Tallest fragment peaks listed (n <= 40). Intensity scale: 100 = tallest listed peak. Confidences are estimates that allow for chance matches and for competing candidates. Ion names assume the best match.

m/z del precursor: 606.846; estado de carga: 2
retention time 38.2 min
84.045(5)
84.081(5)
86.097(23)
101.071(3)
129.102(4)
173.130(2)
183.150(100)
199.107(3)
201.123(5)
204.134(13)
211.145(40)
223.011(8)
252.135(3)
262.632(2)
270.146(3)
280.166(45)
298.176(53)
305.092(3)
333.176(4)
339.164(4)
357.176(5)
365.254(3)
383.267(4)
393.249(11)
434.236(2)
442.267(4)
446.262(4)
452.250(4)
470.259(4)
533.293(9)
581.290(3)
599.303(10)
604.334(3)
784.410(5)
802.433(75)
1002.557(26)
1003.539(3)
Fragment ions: 204.134 [y2]; 333.176 [y3]; 446.262 [y4]; 533.293 [y5]; 604.334 [y6]; 802.433 [y8]; 1002.557 [y10]; 211.145 [b2]; 298.176 [b3]; 129.102 [y1-H2O]; 280.166 [b3-H2O]; 393.249 [b4-H2O]; 183.150 [a2]; 173.130 [internal IS-CO]; 199.107 [internal PT]; 201.123 [internal IS]; 252.135 [internal PTA-H2O]; 270.146 [internal PTA]; 357.176 [internal PTAS]; 470.259 [internal PTASL]; 599.303 [internal PTASLE]; 84.045 [E-H2O immonium]; 84.081 [K-NH3 immonium]; 86.097 [L/I immonium]
Best hit: PISIPTASLEGK (prob. 99%)
Theoretical neutral mass: 1211.6762 Da
Bond coverage: 8 of 11
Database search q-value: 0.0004
Taxon: Sordaria macrospora

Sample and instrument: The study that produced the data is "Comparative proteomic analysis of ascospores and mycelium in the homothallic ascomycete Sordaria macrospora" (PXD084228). This one is from Sordaria macrospora. The study compares the proteomes of wild-type Sordaria macrospora sexual spores (ascospores) and vegetative mycelium to understand spore stress resistance. Three biological replicates per stage were analysed by label-free quantitative LC-MS after gel fractionation of each sample. Recorded for this sample: genotype: wild type; medium: SWG medium. The peptides come from proteins digested with trypsin. How were the spectra acquired? On Q Exactive HF, using HCD.